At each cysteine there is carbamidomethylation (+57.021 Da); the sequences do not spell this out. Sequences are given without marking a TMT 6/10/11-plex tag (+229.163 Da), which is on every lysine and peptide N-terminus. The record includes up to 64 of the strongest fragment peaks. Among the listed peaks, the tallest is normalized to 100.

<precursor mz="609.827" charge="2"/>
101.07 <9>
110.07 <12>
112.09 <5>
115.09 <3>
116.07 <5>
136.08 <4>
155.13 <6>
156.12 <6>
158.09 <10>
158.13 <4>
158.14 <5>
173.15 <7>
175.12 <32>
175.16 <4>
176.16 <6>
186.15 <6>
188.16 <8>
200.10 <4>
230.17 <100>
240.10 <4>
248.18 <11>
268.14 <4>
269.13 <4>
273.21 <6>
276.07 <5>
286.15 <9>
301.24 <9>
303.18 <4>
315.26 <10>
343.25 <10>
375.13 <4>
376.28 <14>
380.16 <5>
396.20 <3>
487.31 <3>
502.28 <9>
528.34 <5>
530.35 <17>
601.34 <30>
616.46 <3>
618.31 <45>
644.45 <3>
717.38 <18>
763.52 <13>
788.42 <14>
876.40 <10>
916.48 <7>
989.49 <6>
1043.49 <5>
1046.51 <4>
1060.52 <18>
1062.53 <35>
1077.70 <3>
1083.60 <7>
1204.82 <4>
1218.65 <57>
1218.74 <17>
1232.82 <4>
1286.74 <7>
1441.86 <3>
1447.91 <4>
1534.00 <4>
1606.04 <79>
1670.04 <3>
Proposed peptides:
* LCDVAQQR, 99%
Molecular formula: C47[13C]4H88N15[15N]O16S; Backbone bonds with an ion: 6 of 7; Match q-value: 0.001; Observed mass: 1217.639 Da; Residues the ladder does not order: C2-D3
Peak annotations:
m/z 175.12: y1
m/z 303.18: y2
m/z 502.28: y4
m/z 601.34: y5
m/z 876.40: y7
m/z 343.25: b1
m/z 618.31: b3
m/z 717.38: b4
m/z 788.42: b5
m/z 916.48: b6
m/z 158.09: y1-NH3
m/z 286.15: y2-NH3
m/z 315.26: a1
m/z 1218.65: precursor
m/z 375.13: int(CDV)
m/z 101.07: imm. Q
m/z 112.09: imm. R-NH3
m/z 230.17: tag ion

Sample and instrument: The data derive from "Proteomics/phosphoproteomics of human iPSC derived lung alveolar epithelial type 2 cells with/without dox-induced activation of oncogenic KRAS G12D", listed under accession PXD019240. Derived from Homo sapiens. The sample: strain: iPSC line with NKX2-1 GFP and SFTPC tdTomato reporters; material: iPSC-derived alveolar epithelial type 2 cells; genotype: doxycycline-inducible KRAS G12D in AAVS1; extract: whole proteome; tmt mix: doxycycline vs vehicle. Enzyme: trypsin. The mass spectrometer used for acquisition was Q Exactive HF-X. These are deconvoluted peaks, so an ion of higher charge, the precursor included, can appear at its 1+ m/z.